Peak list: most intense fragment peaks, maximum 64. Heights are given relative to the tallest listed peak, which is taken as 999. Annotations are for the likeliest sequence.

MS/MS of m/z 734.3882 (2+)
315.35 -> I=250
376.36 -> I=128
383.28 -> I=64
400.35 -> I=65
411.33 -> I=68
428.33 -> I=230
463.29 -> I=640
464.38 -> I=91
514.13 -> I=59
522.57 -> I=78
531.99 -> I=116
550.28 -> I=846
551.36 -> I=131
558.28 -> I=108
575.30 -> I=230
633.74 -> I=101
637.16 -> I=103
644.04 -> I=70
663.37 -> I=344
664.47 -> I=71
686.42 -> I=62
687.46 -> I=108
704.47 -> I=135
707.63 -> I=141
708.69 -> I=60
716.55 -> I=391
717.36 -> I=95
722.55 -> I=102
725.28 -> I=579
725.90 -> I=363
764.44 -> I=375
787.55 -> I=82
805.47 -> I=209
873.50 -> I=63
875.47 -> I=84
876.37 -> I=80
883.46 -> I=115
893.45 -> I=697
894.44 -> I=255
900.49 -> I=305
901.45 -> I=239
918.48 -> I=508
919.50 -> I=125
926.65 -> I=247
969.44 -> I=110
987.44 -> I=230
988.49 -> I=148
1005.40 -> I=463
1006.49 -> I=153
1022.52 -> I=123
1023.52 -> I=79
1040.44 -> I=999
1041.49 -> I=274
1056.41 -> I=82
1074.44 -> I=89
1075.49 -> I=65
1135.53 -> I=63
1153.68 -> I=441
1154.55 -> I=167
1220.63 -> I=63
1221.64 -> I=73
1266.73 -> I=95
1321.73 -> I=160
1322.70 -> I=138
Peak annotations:
| m/z | ion |
|---|---|
| 376.36 | y3 |
| 463.29 | y4 |
| 550.28 | y5 |
| 663.37 | y6 |
| 764.44 | y7 |
| 893.45 | y8 |
| 1040.44 | y9 |
| 1153.68 | y10 |
| 1266.73 | y11 |
| 428.33 | b4 |
| 575.30 | b5 |
| 704.47 | b6 |
| 805.47 | b7 |
| 918.48 | b8 |
| 1005.40 | b9 |
| 1220.63 | b11 |
| 1321.73 | b12 |
| 875.47 | y8-H2O |
| 1022.52 | y9-H2O |
| 1135.53 | y10-H2O |
| 411.33 | b4-NH3 |
| 558.28 | b5-NH3 |
| 686.42 | b6-H2O |
| 900.49 | b8-H2O |
| 987.44 | b9-H2O |
| 400.35 | a4 |
| 725.28 | precursor-H2O(2+) |
| 464.38 | y4 M+1 |
| 551.36 | y5 M+1 |
| 664.47 | y6 M+1 |
| 894.44 | y8 M+1 |
| 919.50 | b8 M+1 |
| 1006.49 | b9 M+1 |
| 1041.49 | y9 M+1 |
| 1154.55 | y10 M+1 |
| 1322.70 | b12 M+1 |
Ranking:
- SNILFETLSSQTK: 0.99
Chemical formula: C64H106N16O23
Monoisotopic mass: 1466.7617 Da
Error: +0.1 ppm
Backbone bonds with an ion: 11 of 12
Residues whose order the peaks leave open: S1-N2

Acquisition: The study covers Bathymodiolus thermophilus and Bathymodiolus azoricus. Sample details: material: gill tissue. The proteins had been digested by trypsin. Expect fragment mass errors of up to 0.5 m/z.